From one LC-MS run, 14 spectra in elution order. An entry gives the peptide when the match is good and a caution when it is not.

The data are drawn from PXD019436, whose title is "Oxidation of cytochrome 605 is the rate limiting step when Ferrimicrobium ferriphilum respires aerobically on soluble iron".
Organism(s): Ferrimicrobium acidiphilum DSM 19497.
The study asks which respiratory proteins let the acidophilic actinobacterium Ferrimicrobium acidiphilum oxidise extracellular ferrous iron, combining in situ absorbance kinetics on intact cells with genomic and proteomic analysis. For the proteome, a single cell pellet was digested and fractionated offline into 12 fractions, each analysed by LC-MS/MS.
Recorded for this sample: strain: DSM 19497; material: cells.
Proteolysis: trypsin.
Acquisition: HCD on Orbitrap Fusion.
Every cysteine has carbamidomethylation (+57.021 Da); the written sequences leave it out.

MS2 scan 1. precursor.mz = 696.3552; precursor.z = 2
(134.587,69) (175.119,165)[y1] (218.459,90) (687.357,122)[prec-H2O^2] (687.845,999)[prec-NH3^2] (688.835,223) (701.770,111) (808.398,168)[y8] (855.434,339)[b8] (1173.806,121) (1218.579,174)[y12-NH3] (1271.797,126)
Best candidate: RAVQEAAEYAGAR
Probability correct: 0.90
Bonds covered: 3 of 12; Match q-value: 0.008; Protein match: Cell shape-determining protein MreB (mreB1, A0A0D8FY42)

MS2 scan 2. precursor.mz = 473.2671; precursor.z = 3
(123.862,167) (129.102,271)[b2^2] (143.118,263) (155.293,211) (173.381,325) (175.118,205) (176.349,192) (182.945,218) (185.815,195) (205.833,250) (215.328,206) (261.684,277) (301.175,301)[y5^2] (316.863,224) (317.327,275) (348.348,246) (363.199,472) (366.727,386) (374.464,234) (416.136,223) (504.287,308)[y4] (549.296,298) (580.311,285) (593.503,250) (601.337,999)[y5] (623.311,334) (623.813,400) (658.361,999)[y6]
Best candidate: KKLDQFGPPM(ox)IK
Probability correct: 0.90
Bonds covered: 4 of 11; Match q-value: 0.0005; Protein match: Putative transcriptional regulatory protein TcrX (tcrX, A0A0D8FY53)

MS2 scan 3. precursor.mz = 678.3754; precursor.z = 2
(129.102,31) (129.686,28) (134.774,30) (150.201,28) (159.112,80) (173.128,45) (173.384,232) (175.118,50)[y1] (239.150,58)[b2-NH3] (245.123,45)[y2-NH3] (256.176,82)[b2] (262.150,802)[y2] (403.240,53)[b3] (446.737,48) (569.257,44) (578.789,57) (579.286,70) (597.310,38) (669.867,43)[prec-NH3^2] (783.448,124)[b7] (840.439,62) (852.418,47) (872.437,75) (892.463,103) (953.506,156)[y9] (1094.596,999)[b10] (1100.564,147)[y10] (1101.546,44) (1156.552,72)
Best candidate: VRFPSPVPVDSR
Probability correct: 0.90
Bonds covered: 5 of 11; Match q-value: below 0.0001; Protein match: Putative enoyl-CoA hydratase 1 (FEAC_13640, A0A0D8FX69)

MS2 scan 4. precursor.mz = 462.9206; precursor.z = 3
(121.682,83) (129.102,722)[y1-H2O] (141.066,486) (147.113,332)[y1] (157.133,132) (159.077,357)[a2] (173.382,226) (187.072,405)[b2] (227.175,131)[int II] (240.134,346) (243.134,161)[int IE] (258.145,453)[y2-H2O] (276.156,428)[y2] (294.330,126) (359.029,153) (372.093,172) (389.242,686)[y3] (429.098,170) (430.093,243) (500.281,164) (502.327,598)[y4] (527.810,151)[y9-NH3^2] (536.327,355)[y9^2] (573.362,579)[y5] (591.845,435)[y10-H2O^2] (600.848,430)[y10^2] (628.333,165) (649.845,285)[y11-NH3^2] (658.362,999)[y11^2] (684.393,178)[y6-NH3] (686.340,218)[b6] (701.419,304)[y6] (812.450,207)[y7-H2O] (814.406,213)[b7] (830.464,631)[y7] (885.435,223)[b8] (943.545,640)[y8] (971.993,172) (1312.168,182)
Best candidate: ADEKIEQAIIEK
Probability correct: 0.99
Bonds covered: 11 of 11; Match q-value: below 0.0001; Protein match: Elongation factor P (efp, A0A0D8FR86)

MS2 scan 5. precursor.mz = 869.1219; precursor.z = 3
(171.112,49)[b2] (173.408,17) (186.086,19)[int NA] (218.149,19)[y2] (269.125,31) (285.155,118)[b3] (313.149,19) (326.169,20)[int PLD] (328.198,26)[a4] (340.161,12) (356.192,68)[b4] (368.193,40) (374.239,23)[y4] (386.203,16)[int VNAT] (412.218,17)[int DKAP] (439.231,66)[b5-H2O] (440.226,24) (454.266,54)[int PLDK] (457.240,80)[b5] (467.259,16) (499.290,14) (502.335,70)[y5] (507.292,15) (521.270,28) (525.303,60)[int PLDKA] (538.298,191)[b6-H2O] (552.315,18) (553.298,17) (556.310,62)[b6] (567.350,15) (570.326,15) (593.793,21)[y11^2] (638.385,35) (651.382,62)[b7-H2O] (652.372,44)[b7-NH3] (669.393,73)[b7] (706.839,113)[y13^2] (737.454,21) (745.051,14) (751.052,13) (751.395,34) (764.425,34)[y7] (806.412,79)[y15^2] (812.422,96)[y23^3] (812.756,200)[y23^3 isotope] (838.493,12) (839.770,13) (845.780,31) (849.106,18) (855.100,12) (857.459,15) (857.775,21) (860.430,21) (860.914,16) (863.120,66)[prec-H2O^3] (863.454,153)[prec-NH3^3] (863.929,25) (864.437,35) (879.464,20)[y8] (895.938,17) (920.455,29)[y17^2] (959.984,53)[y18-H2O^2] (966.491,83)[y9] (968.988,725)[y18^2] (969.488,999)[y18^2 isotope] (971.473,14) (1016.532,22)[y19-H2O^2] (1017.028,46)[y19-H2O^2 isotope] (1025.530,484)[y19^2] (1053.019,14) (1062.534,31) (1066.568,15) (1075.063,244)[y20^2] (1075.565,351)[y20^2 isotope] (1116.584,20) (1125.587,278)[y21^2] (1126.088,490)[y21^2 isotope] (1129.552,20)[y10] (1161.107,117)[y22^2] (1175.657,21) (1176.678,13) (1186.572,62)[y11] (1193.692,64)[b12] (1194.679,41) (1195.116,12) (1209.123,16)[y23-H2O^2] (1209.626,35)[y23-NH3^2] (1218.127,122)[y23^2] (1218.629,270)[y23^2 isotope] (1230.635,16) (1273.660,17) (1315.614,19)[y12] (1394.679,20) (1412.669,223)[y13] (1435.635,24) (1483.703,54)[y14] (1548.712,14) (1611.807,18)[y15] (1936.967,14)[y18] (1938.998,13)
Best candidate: AVNATVLPLDKAPEGYSDFDKGVAK
Probability correct: 0.99
Bonds covered: 19 of 24; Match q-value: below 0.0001; Protein match: Glutathione-independent formaldehyde dehydrogenase (fdhA, A0A0D8FW21)

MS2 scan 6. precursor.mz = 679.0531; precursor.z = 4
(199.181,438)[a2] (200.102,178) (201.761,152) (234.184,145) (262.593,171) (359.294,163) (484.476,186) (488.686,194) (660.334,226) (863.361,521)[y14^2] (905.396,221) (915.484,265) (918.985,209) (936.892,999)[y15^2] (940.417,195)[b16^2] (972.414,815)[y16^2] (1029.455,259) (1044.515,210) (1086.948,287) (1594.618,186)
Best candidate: LLDAEDLAFSEM(ox)EHDFEEGDRTK
Probability correct: 0.60

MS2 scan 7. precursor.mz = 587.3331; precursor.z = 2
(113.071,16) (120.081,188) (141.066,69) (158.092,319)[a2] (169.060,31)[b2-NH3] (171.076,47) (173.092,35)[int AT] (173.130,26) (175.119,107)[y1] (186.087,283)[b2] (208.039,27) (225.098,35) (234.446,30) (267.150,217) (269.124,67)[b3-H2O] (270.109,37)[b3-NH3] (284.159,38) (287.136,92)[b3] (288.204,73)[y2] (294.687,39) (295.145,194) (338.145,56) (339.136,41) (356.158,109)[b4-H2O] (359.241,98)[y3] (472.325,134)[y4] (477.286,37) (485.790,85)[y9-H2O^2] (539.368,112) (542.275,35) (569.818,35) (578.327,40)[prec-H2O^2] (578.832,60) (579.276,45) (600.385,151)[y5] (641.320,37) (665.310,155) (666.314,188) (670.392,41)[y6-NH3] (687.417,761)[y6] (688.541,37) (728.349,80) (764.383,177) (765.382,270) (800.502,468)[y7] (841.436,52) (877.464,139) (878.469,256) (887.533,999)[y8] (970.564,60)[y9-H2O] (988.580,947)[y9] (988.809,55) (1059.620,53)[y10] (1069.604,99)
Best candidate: NATSLSQLALR
Probability correct: 0.99
Bonds covered: 10 of 10; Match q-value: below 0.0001; Protein match: Leucine-specific-binding protein (livK, A0A0D8FQH3)

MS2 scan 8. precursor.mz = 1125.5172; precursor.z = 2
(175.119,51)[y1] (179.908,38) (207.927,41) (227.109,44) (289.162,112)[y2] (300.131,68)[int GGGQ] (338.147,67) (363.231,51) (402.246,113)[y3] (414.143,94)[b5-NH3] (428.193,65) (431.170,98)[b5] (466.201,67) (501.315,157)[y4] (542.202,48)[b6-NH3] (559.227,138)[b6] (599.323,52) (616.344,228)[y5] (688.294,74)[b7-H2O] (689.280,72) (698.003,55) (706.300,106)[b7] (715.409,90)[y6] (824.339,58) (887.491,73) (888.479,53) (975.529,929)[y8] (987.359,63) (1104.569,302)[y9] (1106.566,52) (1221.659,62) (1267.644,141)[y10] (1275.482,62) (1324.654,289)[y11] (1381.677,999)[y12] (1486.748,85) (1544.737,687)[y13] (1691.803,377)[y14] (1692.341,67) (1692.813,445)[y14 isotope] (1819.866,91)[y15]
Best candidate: MGGGQQFYGGYEPYVDVINR
Probability correct: 0.99
Bonds covered: 14 of 19; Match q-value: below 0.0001; Protein match: Uncharacterized protein (FEAC_28590, A0A0D8FT40)

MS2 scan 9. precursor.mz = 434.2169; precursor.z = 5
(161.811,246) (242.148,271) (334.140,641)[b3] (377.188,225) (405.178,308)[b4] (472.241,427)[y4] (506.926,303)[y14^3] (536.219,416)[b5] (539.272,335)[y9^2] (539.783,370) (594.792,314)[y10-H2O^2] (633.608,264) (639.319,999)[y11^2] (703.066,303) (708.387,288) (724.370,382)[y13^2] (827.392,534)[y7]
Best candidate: AFDAMLAGLAEHLAFHHGMK
Probability correct: 0.90
Bonds covered: 9 of 19; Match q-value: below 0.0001; Protein match: Uncharacterized protein (FEAC_07690, A0A0D8FVN7)

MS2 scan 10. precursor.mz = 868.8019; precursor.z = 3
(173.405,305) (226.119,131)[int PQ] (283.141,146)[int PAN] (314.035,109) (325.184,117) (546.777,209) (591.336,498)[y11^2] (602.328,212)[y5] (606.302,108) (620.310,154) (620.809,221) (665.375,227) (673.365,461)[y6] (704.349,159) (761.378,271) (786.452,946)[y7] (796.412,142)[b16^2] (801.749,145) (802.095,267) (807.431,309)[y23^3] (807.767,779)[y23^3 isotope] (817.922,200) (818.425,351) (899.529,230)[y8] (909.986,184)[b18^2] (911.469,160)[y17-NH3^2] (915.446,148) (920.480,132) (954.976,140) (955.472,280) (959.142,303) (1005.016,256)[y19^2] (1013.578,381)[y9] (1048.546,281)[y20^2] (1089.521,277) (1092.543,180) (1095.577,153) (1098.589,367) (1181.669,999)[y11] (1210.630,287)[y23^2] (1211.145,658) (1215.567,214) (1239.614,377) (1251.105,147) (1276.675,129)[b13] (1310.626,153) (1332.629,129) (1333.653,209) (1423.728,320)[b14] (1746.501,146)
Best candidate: IAPQVSLGHTSGQFPANILAEQAVR
Probability correct: 0.90
Bonds covered: 10 of 24; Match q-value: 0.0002; Protein match: Uncharacterized protein (FEAC_27280, A0A0D8FRD7)

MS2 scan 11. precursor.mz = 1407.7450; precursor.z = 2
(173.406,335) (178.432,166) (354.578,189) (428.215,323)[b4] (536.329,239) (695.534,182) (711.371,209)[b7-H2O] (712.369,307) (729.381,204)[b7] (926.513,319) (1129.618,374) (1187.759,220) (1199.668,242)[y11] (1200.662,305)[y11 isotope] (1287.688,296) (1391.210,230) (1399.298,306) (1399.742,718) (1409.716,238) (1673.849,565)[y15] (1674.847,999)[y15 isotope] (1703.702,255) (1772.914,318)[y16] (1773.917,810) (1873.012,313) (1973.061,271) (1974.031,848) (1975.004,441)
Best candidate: IQADLTSITVVSCNLAHTQQVFGIAK
Probability correct: 0.60

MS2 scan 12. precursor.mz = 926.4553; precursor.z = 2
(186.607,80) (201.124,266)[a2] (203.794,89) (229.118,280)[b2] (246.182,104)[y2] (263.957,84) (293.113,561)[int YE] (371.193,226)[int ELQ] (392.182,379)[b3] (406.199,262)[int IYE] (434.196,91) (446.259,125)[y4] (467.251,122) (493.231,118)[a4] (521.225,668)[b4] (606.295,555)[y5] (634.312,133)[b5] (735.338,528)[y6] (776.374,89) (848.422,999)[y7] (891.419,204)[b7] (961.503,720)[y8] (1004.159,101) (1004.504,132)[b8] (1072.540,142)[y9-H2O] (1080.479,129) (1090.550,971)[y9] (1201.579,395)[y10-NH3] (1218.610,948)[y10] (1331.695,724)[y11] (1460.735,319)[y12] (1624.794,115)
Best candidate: DIYELQEILECEAVK
Probability correct: 0.99
Bonds covered: 11 of 14; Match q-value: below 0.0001; Protein match: HTH-type transcriptional regulator McbR (mcbR3, A0A0D8FU66)

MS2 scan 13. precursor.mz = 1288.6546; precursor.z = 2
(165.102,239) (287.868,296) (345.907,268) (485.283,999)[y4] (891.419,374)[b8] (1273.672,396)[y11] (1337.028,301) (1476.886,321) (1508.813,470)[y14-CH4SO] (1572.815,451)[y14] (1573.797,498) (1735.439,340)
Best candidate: YGVVDEEVIAEVLAM(ox)WTGIPVNR
Probability correct: 0.60

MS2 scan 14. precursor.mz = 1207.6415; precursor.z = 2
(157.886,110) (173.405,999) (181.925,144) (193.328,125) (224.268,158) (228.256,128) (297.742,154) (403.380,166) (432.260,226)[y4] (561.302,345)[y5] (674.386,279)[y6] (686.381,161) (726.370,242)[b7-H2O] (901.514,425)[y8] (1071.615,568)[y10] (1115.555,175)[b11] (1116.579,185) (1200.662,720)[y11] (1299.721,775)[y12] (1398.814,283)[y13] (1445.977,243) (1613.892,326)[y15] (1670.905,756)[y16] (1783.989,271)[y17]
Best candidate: AETLSEIGSQVVEGIQVIEGVTR
Probability correct: 0.99
Bonds covered: 11 of 22; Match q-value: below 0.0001; Protein match: AsnC family protein (FEAC_15840, A0A0D8FTP6)